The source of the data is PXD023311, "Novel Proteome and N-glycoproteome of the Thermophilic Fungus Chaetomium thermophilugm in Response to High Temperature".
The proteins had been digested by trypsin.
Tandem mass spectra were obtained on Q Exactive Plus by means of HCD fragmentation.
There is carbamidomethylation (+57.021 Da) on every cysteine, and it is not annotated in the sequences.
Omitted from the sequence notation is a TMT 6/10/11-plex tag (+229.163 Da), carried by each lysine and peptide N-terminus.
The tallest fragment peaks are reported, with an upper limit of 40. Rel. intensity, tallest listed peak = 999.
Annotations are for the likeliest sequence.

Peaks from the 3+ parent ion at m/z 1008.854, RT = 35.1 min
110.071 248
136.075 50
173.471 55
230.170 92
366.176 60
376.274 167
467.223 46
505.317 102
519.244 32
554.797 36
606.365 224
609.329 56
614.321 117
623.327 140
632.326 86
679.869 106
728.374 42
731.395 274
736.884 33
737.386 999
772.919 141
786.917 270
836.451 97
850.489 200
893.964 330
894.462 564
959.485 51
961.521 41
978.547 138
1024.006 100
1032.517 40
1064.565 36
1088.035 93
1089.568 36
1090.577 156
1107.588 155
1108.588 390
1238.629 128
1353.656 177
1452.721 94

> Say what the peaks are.
- 376.274: y1
- 505.317: y2
- 606.365: y3
- 850.489: y5
- 978.547: y6
- 1107.588: y7
- 1238.629: y8
- 1353.656: y9
- 1452.721: y10
- 519.244: b2
- 632.326: b3
- 731.395: b4
- 894.462: b5
- 1108.588: b7
- 623.327: b8^2+
- 679.869: b9^2+
- 737.386: b10^2+
- 786.917: b11^2+
- 836.451: b12^2+
- 893.964: b13^2+
- 959.485: b14^2+
- 1024.006: b15^2+
- 1088.035: b16^2+
- 961.521: y6-NH3
- 614.321: b3-H2O
- 1090.577: b7-H2O
- 728.374: b10-H2O^2+
- 366.176: HLD internal
- 467.223: THLD internal
- 110.071: immonium H
- 136.075: immonium Y
- 230.170: intact tag

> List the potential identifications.
ECLVYLTHLDVVDMEQIMTEK (0.99)

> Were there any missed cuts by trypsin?
Zero.

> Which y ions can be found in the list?
y1, y2, y3, y5, y6, y7, y8, y9 and y10.